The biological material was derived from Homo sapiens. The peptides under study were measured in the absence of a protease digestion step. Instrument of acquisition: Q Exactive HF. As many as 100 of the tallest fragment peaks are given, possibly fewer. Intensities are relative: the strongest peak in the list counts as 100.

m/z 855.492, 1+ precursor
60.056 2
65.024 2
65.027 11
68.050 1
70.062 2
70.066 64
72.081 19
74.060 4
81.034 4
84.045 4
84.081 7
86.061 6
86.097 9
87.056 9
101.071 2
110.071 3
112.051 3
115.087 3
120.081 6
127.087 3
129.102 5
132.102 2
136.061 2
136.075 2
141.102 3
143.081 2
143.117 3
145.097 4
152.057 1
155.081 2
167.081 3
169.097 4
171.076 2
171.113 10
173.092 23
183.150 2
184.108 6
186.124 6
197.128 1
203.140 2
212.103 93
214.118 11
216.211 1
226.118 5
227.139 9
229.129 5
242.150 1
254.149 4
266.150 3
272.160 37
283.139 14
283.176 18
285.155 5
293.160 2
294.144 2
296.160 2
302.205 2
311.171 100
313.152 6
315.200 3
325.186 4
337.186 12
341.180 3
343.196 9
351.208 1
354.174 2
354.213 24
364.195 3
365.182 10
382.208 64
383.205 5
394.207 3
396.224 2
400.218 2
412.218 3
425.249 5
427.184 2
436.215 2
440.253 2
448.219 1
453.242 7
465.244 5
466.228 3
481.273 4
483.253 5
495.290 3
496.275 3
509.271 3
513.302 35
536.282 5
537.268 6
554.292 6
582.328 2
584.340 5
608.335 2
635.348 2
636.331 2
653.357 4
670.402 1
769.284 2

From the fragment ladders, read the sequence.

Precursor at m/z 855.492 and 1+, hence neutral mass 854.485 Da.

Start at 19.018 (water plus a proton) and follow the y series from the C-terminus:
y1 132.102: +113.084 = L/I
y2 203.140: +71.038 = A
y3 302.205: +99.065 = V
y5 513.302: +211.097 = maybe N + P; order not shown
y6 584.340: +71.038 = A
Going from the last y ion to the whole peptide (MH+): 271.15 = a stretch that the mass alone does not identify

b series, read from the N-terminus, starting from a proton (1.007):
b2 173.092: +172.085 = maybe A + T; order not shown
b3 272.160: +99.068 = V
b4 343.196: +71.036 = A
b5 440.253: +97.057 = P
b6 554.292: +114.039 = N
b7 653.357: +99.065 = V
MH+ minus water minus the last b ion: 184.12 = maybe A + L/I; order not shown

What the steps support is [172.085]VAPNVAL; they leave the rest open. L stands for leucine or isoleucine, which have the same mass.

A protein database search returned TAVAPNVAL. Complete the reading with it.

172.085: TA, 172.085 by calculation
Total: 854.486 Da calculated, 854.485 Da from the precursor.

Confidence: very high
Identified fragments: 70.066 Imm-P | 72.081 Imm-V | 74.060 a1 | 86.097 Imm-L/I | 87.056 Imm-N | 132.102 y1 | 145.097 a2 | 173.092 b2 | 203.140 y2 | 242.150 int. AVA | 272.160 b3 | 283.139 int. APN | 285.155 int. NVA | 302.205 y3 | 311.171 int. PNV | 315.200 a4 | 325.186 b4-18 | 343.196 b4 | 382.208 int. VAPN | 440.253 b5 | 496.275 y5-17 | 513.302 y5 | 536.282 b6-18 | 537.268 b6-17 | 554.292 b6 | 584.340 y6 | 635.348 b7-18 | 636.331 b7-17 | 653.357 b7